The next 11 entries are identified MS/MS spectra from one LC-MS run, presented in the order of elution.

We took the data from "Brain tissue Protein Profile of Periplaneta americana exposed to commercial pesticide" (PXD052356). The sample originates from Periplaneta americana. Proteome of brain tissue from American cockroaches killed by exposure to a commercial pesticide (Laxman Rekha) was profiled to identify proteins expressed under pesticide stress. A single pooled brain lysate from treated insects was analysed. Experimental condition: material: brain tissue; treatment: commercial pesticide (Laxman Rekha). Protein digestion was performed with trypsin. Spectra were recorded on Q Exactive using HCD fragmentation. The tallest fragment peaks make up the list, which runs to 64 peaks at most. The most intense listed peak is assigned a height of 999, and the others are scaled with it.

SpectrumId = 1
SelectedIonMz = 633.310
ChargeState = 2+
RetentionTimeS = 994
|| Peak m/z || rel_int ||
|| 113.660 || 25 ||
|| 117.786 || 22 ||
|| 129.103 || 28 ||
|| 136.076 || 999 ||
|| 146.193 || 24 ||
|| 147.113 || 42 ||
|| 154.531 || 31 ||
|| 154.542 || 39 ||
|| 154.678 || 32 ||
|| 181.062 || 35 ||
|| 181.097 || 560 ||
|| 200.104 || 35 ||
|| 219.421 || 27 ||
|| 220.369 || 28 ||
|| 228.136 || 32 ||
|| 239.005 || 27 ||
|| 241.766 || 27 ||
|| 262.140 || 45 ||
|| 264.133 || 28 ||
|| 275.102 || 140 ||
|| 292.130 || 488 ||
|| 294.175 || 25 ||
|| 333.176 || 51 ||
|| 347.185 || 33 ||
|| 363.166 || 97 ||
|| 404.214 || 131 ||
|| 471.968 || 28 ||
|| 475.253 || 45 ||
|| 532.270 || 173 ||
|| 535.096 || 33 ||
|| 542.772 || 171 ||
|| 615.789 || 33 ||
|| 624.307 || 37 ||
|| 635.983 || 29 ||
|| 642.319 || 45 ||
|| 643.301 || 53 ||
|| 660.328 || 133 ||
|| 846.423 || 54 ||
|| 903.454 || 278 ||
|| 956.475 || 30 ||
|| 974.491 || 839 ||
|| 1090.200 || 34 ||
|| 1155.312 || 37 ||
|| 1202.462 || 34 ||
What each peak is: 129.103 (y1-H2O) | 136.076 (imm. Y) | 147.113 (y1) | 200.104 (int(QA)) | 228.136 (int(VQ)) | 262.140 (y2) | 264.133 (a2) | 275.102 (b2-NH3) | 292.130 (b2) | 333.176 (y3) | 363.166 (b3) | 404.214 (y4) | 475.253 (y5) | 532.270 (y6) | 542.772 (y12-H2O^2+) | 624.307 (precursor-H2O^2+) | 642.319 (y7-H2O) | 643.301 (y7-NH3) | 660.328 (y7) | 846.423 (y9) | 903.454 (y10) | 956.475 (y11-H2O) | 974.491 (y11)
Plausible peptides:
1. YQAGSVQGAAADK - 99%
Elemental formula: C53H84N16O20 | Theoretical neutral mass: 1264.6048 Da

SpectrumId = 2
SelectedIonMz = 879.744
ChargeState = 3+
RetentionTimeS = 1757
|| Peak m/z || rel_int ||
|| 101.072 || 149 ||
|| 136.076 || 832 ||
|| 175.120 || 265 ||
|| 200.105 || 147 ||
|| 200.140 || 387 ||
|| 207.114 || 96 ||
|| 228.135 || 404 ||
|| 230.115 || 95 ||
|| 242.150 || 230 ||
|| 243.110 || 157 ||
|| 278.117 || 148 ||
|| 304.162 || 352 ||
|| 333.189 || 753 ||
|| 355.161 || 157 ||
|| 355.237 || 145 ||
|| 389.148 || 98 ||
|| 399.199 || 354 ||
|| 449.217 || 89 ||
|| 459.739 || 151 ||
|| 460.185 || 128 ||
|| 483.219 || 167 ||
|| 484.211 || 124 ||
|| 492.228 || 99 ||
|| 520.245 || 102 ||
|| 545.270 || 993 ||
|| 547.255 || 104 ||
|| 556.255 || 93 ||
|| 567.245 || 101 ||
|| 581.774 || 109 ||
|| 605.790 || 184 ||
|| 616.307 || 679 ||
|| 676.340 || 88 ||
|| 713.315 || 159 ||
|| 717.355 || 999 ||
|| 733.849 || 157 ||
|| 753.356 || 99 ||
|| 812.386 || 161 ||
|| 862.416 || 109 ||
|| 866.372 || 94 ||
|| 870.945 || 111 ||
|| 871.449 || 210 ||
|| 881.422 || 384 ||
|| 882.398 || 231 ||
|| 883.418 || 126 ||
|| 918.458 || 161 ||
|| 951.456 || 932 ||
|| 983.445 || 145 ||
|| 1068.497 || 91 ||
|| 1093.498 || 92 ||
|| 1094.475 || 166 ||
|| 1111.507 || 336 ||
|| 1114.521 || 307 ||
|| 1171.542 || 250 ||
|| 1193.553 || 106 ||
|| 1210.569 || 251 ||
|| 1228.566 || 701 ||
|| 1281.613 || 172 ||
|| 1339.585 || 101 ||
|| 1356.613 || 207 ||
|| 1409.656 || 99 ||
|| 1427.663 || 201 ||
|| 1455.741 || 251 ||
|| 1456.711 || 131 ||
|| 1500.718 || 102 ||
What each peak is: 101.072 (imm. Q) | 136.076 (imm. Y) | 175.120 (y1) | 200.105 (int(AQ)) | 200.140 (a2) | 228.135 (b2) | 230.115 (int(TQ)) | 243.110 (int(QGG)) | 278.117 (int(GGY)) | 333.189 (y3) | 355.161 (int(PEQ)) | 399.199 (b4) | 545.270 (y5) | 616.307 (y6) | 713.315 (int(PEQETQ)) | 717.355 (y7) | 753.356 (b7) | 862.416 (y8-H2O) | 882.398 (b8) | 951.456 (y9) | 983.445 (b9) | 1093.498 (b10-H2O) | 1094.475 (b10-NH3) | 1111.507 (b10) | 1114.521 (y10) | 1171.542 (y11) | 1193.553 (b11-NH3) | 1210.569 (b11) | 1228.566 (y12) | 1281.613 (b12) | 1339.585 (y13-NH3) | 1356.613 (y13) | 1427.663 (y14)
Plausible peptides:
1. NLGNPEQETQVAQGGYAYTAPDGTR - 99%
Elemental formula: C111H169N33O42 | Theoretical neutral mass: 2636.2103 Da

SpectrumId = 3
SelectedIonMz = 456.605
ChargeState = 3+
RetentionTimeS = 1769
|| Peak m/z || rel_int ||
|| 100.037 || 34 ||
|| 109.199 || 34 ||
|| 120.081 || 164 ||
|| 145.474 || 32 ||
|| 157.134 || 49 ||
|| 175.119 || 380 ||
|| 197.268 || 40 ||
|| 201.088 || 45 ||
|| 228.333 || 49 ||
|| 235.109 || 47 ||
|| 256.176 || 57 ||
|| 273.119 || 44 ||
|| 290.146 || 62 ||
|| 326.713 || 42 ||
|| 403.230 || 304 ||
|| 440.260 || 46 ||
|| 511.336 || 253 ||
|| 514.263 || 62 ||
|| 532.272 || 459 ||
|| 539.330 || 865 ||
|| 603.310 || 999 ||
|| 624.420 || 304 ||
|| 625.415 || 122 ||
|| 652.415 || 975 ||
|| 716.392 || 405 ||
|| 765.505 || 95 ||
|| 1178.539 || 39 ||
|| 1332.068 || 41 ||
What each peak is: 120.081 (b2-NH3^2+) | 175.119 (y1) | 201.088 (int(AE)) | 256.176 (b2) | 273.119 (y2-NH3) | 290.146 (y2) | 326.713 (b6^2+) | 403.230 (y3) | 440.260 (b4) | 511.336 (a5) | 514.263 (y4-H2O) | 532.272 (y4) | 539.330 (b5) | 603.310 (y5) | 624.420 (a6) | 652.415 (b6) | 716.392 (y6) | 765.505 (b7)
Plausible peptides:
1. VRPSVILAEIDR - 99%
Elemental formula: C60H106N18O18 | Theoretical neutral mass: 1366.7932 Da

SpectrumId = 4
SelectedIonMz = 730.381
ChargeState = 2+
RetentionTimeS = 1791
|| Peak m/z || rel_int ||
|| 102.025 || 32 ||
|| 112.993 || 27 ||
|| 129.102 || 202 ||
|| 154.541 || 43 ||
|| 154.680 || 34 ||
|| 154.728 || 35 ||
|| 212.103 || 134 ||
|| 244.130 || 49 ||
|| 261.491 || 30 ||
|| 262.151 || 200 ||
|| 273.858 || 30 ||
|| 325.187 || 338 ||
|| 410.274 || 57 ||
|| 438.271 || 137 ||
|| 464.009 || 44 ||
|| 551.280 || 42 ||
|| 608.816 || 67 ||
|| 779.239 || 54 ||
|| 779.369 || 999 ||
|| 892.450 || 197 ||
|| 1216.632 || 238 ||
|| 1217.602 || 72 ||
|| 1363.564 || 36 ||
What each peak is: 212.103 (int(PN)) | 244.130 (b2) | 262.151 (y2) | 325.187 (int(PNL)) | 438.271 (int(PNLI)) | 551.280 (b5-NH3) | 608.816 (y11^2+) | 779.369 (y7) | 892.450 (y8) | 1216.632 (y11)
Plausible peptides:
1. DKPNLIPSAFDSR - 90%
Elemental formula: C64H102N18O21 | Theoretical neutral mass: 1458.7467 Da

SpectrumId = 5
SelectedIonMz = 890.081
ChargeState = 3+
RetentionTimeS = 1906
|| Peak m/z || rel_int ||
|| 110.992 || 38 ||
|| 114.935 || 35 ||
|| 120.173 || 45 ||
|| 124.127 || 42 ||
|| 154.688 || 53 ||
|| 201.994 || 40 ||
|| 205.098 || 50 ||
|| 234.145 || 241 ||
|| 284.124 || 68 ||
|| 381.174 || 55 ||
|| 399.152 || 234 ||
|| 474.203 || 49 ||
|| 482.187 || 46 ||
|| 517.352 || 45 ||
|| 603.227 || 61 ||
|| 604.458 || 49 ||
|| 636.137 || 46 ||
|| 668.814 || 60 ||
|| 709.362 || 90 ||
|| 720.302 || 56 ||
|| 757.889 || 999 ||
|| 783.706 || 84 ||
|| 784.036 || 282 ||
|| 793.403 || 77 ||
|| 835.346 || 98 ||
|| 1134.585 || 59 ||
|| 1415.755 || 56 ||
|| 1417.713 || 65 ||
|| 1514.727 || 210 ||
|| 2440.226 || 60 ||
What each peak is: 205.098 (b2) | 234.145 (y2) | 284.124 (int(PGE)) | 381.174 (int(PPAD)) | 399.152 (int(DPGE)) | 474.203 (b5) | 709.362 (y14^2+) | 757.889 (y15^2+) | 783.706 (y23^3+) | 793.403 (y16^2+) | 1134.585 (y11) | 1417.713 (y14)
Plausible peptides:
1. GFDPGEDTYTAPPADGSSLKVDVDSK - 90%
Elemental formula: C115H174N28O45 | Theoretical neutral mass: 2667.2188 Da

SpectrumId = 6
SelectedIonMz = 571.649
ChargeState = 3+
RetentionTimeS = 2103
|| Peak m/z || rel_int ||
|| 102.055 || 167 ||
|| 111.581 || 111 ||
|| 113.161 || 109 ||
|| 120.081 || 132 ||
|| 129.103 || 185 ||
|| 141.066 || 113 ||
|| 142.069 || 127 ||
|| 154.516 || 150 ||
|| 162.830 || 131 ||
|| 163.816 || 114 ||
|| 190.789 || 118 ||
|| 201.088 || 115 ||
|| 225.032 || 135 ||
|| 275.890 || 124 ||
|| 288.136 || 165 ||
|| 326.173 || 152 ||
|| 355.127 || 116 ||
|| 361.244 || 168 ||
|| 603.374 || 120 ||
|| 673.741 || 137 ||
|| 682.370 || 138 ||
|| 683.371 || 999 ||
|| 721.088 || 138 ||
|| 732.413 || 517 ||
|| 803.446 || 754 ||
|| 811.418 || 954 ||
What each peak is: 102.055 (imm. E) | 129.103 (y1-H2O) | 201.088 (int(AE)) | 361.244 (y3) | 603.374 (y5) | 682.370 (b6) | 732.413 (y6) | 803.446 (y7) | 811.418 (b7)
Plausible peptides:
1. KPEVVEEVAEEITIK - 90%
Elemental formula: C76H129N17O27 | Theoretical neutral mass: 1711.9244 Da

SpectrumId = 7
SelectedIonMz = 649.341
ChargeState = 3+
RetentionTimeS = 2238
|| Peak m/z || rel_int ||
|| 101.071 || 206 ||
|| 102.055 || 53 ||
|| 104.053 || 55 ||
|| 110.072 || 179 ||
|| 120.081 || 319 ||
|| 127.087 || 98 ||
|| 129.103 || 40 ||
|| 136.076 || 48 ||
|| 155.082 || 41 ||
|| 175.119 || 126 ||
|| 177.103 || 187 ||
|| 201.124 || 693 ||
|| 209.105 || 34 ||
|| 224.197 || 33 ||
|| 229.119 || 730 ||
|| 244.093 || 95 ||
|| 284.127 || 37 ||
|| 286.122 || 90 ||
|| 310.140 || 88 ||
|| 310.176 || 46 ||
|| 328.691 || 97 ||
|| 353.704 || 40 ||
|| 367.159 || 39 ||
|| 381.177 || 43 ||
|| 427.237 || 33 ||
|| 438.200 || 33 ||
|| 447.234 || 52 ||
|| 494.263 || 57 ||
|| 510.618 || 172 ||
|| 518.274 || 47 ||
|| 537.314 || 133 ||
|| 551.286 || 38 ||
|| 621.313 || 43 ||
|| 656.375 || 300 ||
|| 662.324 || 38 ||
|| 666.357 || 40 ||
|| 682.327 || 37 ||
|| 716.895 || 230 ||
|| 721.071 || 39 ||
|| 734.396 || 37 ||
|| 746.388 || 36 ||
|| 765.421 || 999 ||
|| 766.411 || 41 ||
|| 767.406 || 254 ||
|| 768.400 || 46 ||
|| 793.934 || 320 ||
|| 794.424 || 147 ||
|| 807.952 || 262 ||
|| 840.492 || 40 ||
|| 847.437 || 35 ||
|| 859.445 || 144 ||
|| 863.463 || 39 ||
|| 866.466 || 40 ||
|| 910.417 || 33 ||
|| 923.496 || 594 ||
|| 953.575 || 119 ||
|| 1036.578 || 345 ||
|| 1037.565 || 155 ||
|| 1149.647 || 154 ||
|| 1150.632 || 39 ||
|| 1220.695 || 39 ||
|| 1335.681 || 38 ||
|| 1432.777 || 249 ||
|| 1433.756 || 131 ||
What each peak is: 102.055 (imm. E) | 104.053 (imm. M) | 127.087 (int(GP-CO)) | 136.076 (imm. Y) | 155.082 (int(GP)) | 175.119 (y1) | 201.124 (a2) | 229.119 (b2) | 284.127 (int(PDA)) | 286.122 (int(MGP)) | 310.140 (int(PPD)) | 367.159 (int(GPPD)) | 381.177 (int(PPDA)) | 494.263 (int(PPDAI)) | 537.314 (y4) | 666.357 (y5) | 716.895 (y13^2+) | 765.421 (y14^2+) | 767.406 (y6) | 793.934 (y15^2+) | 859.445 (y16^2+) | 866.466 (y7) | 923.496 (y8) | 1036.578 (y9) | 1220.695 (y11) | 1432.777 (y13)
Plausible peptides:
1. VEMGPPDAILGVTEAYKR - 99%
Elemental formula: C86H140N22O27S | Theoretical neutral mass: 1944.9979 Da
Another precursor seems to contribute: LQQHNLFQDQIDIGDHYDIEANIAHYK/5 at m/z 648.52, with 310.176 (y2) | 447.234 (y3) | 518.274 (y4) | 621.313 (b5) | 734.396 (b6)

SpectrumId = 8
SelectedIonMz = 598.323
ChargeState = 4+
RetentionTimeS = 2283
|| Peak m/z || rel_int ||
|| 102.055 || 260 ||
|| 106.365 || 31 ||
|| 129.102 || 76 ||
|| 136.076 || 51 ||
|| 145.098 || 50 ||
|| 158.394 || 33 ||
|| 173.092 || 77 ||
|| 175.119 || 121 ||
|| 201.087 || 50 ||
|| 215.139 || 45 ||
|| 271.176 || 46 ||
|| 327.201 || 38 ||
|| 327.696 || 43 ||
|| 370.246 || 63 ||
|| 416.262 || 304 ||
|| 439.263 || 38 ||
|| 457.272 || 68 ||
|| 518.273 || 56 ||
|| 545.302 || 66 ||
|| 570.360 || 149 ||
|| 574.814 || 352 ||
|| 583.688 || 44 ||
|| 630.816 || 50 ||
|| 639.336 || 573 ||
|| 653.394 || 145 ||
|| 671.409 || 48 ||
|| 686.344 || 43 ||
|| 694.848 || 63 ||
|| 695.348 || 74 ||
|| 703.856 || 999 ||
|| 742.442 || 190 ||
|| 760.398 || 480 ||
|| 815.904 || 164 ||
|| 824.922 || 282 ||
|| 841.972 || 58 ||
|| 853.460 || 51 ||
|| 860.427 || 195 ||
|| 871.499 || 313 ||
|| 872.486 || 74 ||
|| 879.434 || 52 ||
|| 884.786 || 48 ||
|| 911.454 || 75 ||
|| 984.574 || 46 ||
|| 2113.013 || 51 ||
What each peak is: 102.055 (imm. E) | 136.076 (imm. Y) | 145.098 (int(TA-CO)) | 173.092 (int(TA)) | 175.119 (y1) | 201.087 (int(AE)) | 215.139 (int(IT)) | 271.176 (y2-NH3) | 327.201 (b6-H2O^2+) | 327.696 (b6-NH3^2+) | 370.246 (b3) | 416.262 (y4) | 439.263 (b4-H2O) | 457.272 (b4) | 518.273 (y9^2+) | 545.302 (y5) | 570.360 (b5) | 574.814 (y10^2+) | 630.816 (y11-NH3^2+) | 639.336 (y11^2+) | 653.394 (b6-H2O) | 671.409 (b6) | 694.848 (y12-H2O^2+) | 695.348 (y12-NH3^2+) | 703.856 (y12^2+) | 742.442 (b7) | 760.398 (y13^2+) | 815.904 (y14-H2O^2+) | 824.922 (y14^2+) | 841.972 (b15^2+) | 860.427 (y15^2+) | 871.499 (b8) | 879.434 (y8) | 984.574 (b9)
Plausible peptides:
1. KLQSITAELEEIRGNYEGALR - 99%
Elemental formula: C103H172N30O35 | Theoretical neutral mass: 2389.2601 Da

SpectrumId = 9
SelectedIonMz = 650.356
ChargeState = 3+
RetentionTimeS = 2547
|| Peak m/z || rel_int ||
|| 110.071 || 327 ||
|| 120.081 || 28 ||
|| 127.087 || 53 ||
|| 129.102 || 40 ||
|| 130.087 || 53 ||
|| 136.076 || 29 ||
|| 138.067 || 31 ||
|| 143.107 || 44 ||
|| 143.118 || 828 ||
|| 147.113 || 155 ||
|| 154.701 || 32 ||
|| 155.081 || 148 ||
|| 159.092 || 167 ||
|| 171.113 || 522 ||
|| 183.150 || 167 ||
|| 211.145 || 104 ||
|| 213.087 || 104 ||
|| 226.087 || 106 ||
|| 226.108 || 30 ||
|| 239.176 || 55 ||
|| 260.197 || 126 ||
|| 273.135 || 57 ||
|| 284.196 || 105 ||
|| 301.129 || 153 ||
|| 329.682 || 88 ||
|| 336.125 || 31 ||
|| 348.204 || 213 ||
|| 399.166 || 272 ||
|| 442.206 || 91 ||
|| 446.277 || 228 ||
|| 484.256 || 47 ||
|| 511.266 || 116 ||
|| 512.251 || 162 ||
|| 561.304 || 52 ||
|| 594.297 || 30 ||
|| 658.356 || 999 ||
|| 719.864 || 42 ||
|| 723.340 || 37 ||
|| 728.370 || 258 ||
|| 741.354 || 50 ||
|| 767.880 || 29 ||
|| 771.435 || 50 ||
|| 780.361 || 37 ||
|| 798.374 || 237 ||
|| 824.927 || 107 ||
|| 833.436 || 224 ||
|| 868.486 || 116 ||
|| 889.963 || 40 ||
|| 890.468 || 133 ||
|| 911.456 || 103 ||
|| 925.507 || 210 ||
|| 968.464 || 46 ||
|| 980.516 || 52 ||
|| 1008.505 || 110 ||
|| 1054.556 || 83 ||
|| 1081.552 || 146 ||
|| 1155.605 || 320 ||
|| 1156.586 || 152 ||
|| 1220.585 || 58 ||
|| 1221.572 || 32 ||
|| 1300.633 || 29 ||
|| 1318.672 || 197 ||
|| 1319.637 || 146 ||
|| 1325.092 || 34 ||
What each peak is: 110.071 (imm. H) | 127.087 (int(GP-CO)) | 129.102 (y1-H2O) | 130.087 (y1-NH3) | 136.076 (imm. Y) | 143.118 (a2) | 147.113 (y1) | 155.081 (int(GP)) | 159.092 (imm. W) | 171.113 (b2) | 183.150 (int(LP-CO)) | 211.145 (int(LP)) | 213.087 (int(PD)) | 260.197 (y2) | 273.135 (int(HY-CO)) | 284.196 (b3) | 301.129 (int(HY)) | 329.682 (y5^2+) | 348.204 (int(PLH)) | 399.166 (int(PDW)) | 446.277 (y3) | 511.266 (int(PLHY)) | 512.251 (int(LPDW)) | 561.304 (y4) | 658.356 (y5) | 728.370 (y12^2+) | 741.354 (int(PLHYTE)) | 771.435 (y6) | 824.927 (y14-NH3^2+) | 833.436 (y14^2+) | 868.486 (y7) | 925.507 (y8) | 1054.556 (y9) | 1155.605 (y10) | 1318.672 (y11)
Plausible peptides:
1. GLLPLHYTEGPLPDWLK - 99%
Elemental formula: C94H141N21O24 | Theoretical neutral mass: 1948.0458 Da

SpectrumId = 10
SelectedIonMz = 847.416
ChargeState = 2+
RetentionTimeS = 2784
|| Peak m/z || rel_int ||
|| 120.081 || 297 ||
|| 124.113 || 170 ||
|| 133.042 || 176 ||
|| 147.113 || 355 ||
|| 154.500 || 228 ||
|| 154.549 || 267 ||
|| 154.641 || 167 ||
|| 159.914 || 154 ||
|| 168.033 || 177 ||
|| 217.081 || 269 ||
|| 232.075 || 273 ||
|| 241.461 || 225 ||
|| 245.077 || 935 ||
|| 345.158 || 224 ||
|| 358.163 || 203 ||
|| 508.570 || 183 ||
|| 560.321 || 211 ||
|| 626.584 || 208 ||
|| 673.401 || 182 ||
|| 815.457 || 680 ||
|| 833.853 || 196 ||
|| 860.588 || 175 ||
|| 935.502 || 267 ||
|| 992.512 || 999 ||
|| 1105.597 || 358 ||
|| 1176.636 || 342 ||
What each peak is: 120.081 (imm. F) | 133.042 (imm. C(cam)) | 147.113 (y1) | 217.081 (a2) | 232.075 (int(C(+57.02)A)) | 245.077 (b2) | 345.158 (int(IC(+57.02)A)) | 358.163 (b3) | 560.321 (y4) | 673.401 (y5) | 935.502 (y7) | 992.512 (y8) | 1105.597 (y9) | 1176.636 (y10)
Plausible peptides:
1. DEIC(+57.02)ALGFDLWQVK - 99%
Elemental formula: C77H116N18O23S | Theoretical neutral mass: 1692.8181 Da

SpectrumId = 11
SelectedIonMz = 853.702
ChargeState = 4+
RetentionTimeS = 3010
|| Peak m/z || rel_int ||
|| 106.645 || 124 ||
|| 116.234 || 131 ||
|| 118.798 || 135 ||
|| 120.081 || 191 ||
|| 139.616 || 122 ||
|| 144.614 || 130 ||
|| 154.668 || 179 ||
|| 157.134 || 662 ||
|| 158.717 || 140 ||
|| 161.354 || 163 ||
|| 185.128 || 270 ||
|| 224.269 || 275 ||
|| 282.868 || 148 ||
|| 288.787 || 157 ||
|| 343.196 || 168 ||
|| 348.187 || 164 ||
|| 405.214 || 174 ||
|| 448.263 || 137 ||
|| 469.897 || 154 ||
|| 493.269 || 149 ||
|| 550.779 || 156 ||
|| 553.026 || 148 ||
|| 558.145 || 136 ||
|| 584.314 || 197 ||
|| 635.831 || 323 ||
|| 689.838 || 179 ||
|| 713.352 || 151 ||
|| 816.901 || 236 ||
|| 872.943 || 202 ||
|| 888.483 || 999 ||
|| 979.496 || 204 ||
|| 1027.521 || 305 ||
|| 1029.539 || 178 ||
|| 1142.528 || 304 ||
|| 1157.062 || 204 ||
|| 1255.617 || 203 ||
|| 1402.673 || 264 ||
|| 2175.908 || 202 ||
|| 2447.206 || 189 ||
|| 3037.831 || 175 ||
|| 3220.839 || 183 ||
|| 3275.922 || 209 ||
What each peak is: 120.081 (imm. F) | 157.134 (a2) | 185.128 (b2) | 343.196 (int(LTQ)) | 348.187 (y3) | 405.214 (y7-NH3^2+) | 493.269 (b9^2+) | 584.314 (y5) | 635.831 (b12^2+) | 713.352 (y6) | 872.943 (y15^2+) | 888.483 (b8) | 979.496 (y17^2+) | 1027.521 (y9) | 1142.528 (y10) | 1255.617 (y11) | 1402.673 (y12)
Plausible peptides:
1. ALDALKEFPVEGALNVLTQFLDSNLEHVSNK - 90%
Elemental formula: C153H243N39O49 | Theoretical neutral mass: 3410.7722 Da